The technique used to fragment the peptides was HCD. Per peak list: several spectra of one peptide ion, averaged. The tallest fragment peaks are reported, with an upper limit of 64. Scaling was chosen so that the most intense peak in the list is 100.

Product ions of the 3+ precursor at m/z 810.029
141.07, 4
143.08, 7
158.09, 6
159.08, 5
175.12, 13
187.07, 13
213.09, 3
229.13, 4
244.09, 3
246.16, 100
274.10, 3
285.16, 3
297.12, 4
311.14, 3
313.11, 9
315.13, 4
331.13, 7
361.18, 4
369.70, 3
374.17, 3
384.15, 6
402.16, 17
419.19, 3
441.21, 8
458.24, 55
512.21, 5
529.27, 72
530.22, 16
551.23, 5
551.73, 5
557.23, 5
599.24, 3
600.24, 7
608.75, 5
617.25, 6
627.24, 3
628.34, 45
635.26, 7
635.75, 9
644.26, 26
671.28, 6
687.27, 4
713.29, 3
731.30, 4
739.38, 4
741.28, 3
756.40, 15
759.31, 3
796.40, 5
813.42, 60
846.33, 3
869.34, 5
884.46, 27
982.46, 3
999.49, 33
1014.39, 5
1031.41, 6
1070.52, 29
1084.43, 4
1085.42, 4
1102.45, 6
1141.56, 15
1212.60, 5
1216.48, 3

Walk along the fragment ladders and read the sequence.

Neutral precursor mass: 2427.065 Da, from m/z 810.029 at charge 3+.

y series, read from the C-terminus, beginning at water plus a proton (19.018):
y1 175.12: +156.10 = R
y2 246.16: +71.04 = A
y3 361.18: +115.02 = D
y4 458.24: +97.06 = P
y5 529.27: +71.03 = A
y6 628.34: +99.07 = V
y7 756.40: +128.06 = Q
y8 813.42: +57.02 = G
y9 884.46: +71.04 = A
y10 999.49: +115.03 = D
y11 1070.52: +71.03 = A
y12 1141.56: +71.04 = A
y13 1212.60: +71.04 = A
Last y ion to MH+: 1215.47 = residues left unassigned

b ions, from the N-terminus, starting at a proton (1.007):
b? 187.07: +186.06 = a gap, perhaps W, or A + D, or E + G
b? 274.10: +87.03 = S
b? 331.13: +57.03 = G
b? 402.16: +71.03 = A
b? 530.22: +128.06 = Q
b? 617.25: +87.03 = S
b? 731.30: +114.05 = N
b? 846.33: +115.03 = maybe D
b? 1031.41: +185.08 = a gap, perhaps A + N, or G + Q
b? 1102.45: +71.04 = A
b? 1216.48: +114.03 = N

Sequence with mass gaps: [gap 186.06]SGAQSN[gap 115.03][gap 185.08]ANAAADAGQVAPDAR.

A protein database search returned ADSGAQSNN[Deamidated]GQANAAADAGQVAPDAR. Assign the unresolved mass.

186.06 Da is AD, whose residues add up to 186.064.
115.03 Da is N[Deamidated], whose residues add up to 115.027.
185.08 Da is GQ, whose residues add up to 185.080.
Peptide mass: 2427.065 Da (calculated).

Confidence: 99%
Explained peaks:
- 143.08: internal-AA
- 158.09: y1-NH3
- 159.08: a2
- 175.12: y1
- 187.07: b2
- 213.09: internal-PD
- 229.13: y2-NH3
- 244.09: internal-DAG
- 246.16: y2
- 274.10: b3
- 285.16: internal-GQV
- 313.11: b4-H2O
- 315.13: internal-ADAG
- 331.13: b4
- 361.18: y3
- 369.70: y7-H2O++
- 374.17: a5
- 384.15: b5-H2O
- 402.16: b5
- 441.21: y4-NH3
- 458.24: y4
- 512.21: b6-H2O
- 529.27: y5
- 530.22: b6
- 599.24: b7-H2O
- 617.25: b7
- 628.34: y6
- 713.29: b8-H2O
- 731.30: b8
- 739.38: y7-NH3
- 756.40: y7
- 796.40: y8-NH3
- 813.42: y8
- 846.33: b9
- 884.46: y9
- 982.46: y10-NH3
- 999.49: y10
- 1031.41: b11
- 1070.52: y11
- 1084.43: b12-H2O
- 1085.42: b12-NH3
- 1102.45: b12
- 1141.56: y12
- 1212.60: y13
- 1216.48: b13